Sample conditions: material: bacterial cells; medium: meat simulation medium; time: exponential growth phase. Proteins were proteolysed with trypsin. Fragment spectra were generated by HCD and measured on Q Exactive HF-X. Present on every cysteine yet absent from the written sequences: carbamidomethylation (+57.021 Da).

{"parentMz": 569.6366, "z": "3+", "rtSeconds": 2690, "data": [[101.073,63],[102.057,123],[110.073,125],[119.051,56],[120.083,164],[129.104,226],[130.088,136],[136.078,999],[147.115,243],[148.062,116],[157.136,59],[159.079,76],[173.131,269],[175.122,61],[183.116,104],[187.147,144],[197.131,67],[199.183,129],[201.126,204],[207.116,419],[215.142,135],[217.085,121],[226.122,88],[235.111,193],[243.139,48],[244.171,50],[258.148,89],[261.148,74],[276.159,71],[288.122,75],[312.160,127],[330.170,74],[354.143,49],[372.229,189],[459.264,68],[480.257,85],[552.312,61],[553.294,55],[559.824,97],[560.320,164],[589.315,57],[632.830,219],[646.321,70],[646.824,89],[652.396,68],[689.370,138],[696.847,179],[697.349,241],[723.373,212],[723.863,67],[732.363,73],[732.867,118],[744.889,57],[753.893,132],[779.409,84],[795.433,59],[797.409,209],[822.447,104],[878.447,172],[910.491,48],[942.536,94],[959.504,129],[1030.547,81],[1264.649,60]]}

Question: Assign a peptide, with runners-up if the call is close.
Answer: LSEISFAHVYTSPQK
ID confidence: 99%
Alternative assignments: none found

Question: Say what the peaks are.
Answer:
| m/z | ion |
|---|---|
| 101.073 | imm(Q) |
| 102.057 | imm(E) |
| 110.073 | imm(H) |
| 120.083 | imm(F) |
| 129.104 | y1-18 |
| 130.088 | y1-17 |
| 136.078 | imm(Y) |
| 147.115 | y1 |
| 173.131 | a2 |
| 183.116 | b2-18 |
| 201.126 | b2 |
| 207.116 | int SF-28 |
| 215.142 | int EI-28 |
| 217.085 | int SE |
| 226.122 | int PQ |
| 235.111 | int SF |
| 243.139 | int EI |
| 258.148 | y2-17 |
| 312.160 | b3-18 |
| 330.170 | b3 |
| 372.229 | y3 |
| 459.264 | y4 |
| 480.257 | y8^2 |
| 589.315 | y10^2 |
| 632.830 | y11^2 |
| 689.370 | y12^2 |
| 723.373 | y6 |
| 744.889 | y13-18^2 |
| 753.893 | y13^2 |
| 797.409 | y14^2 |
| 822.447 | y7 |
| 959.504 | y8 |
| 1030.547 | y9 |
| 1264.649 | y11 |

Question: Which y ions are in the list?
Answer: y1, y3, y4, y6, y7, y8, y9, y10, y11, y12, y13 and y14.

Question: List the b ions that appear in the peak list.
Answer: b2 and b3.

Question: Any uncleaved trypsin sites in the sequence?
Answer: Missed cleavages: none.